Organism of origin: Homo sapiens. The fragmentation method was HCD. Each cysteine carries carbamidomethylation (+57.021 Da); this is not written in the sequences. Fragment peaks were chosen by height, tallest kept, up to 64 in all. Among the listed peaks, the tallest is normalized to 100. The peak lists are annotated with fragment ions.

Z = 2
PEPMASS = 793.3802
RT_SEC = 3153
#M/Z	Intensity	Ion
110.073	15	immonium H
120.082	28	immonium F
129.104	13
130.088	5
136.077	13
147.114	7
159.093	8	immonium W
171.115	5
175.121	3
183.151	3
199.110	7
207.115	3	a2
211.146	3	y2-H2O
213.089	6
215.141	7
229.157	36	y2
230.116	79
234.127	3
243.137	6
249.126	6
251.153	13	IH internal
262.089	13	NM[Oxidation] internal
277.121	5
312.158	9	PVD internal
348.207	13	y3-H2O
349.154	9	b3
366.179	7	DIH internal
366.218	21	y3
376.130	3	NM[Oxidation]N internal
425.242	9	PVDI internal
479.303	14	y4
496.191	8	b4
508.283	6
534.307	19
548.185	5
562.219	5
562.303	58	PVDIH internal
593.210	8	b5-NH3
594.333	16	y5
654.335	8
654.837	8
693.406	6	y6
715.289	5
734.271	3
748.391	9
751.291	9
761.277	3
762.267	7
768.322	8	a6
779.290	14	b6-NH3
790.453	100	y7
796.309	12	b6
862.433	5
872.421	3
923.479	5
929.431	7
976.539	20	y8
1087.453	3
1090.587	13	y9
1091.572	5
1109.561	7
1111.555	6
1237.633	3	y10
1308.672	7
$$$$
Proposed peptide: FSNM[Oxidation]NWPVDIHPL
Est. probability: 99%
Modified residues: oxidation on M4
Monoisotopic mass: 1584.7395 Da
Precursor error: +4.0 ppm
Explained intensity: 61%
From protein: Carbohydrate sulfotransferase 9 (CHST9, Q7L1S5)
Position in protein: 146-158
Organism: Homo sapiens
Precursor neutral mass: 1584.746 Da
Residues the ladder does not order: F1-N3, P12-L13